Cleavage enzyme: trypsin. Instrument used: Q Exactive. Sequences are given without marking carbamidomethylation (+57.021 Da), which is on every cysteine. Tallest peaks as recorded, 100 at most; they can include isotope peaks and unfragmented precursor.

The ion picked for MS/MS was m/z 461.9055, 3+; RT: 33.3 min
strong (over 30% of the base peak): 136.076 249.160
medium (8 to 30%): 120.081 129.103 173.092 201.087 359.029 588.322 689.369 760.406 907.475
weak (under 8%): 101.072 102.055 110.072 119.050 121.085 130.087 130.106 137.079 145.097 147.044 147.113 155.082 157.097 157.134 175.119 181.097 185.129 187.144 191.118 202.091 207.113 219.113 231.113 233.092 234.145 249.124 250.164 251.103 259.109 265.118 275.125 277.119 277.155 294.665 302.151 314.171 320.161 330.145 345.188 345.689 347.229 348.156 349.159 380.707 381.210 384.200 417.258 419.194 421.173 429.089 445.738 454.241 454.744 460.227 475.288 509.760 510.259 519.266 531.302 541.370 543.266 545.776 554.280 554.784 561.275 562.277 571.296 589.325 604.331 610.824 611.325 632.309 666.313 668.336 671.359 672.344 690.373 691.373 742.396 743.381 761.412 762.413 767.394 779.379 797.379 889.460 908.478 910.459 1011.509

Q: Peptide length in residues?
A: Peptide length = 12 residues.

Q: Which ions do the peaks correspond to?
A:
ion	m/z
y1 +K	147.113
y3 +NR	417.258
y4 +N	531.302
y5 +G	588.322
y5++	294.665
y6 +T	689.369
y6++	345.188
y7 +A	760.406
y7++	380.707
y8 +F	907.475
y8++	454.241
y10++ +AE	554.280
y11++ +L	610.824
b2 +YL	277.155
y1-H2O	129.103
y1-NH3	130.087
y5-NH3	571.296
y6-H2O	671.359
y6-NH3	672.344
y7-H2O	742.396
y7-NH3	743.381
y8-H2O	889.460
y9-H2O++	509.760
a2	249.160
int AT-CO	145.097
int AT-H2O	155.082
int LA-CO	157.134
int AT	173.092
int LA	185.129
int FA-CO	191.118
int AE	201.087
int FA	219.113
int EF-CO	249.124
int EF-H2O	259.109
int EF	277.119
int FAT-H2O	302.151
int LAE	314.171
int FAT	320.161
int AEF-H2O	330.145
int AEF	348.156
int AEFA	419.194
immonium E	102.055
immonium F	120.081
immonium Y	136.076
immonium F isotope	121.085
y1-H2O isotope	130.106
immonium Y isotope	137.079
int AE isotope	202.091
a2 isotope	250.164
y6++ isotope	345.689
int AEF isotope	349.159
y7++ isotope	381.210
y8++ isotope	454.744
y9-H2O++ isotope	510.259
y10++ isotope	554.784
y5 isotope	589.325
y11++ isotope	611.325
y6 isotope	690.373
y6 2nd isotope	691.373
y7 isotope	761.412
y7 2nd isotope	762.413
y8 isotope	908.478

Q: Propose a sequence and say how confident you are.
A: YLAEFATGNNRK (confidence 0.99)
Another precursor seems to contribute: YDPTIEDSYRK (3+, m/z 462.89): y5 668.336, y6 797.379, y7 910.459, y8 1011.509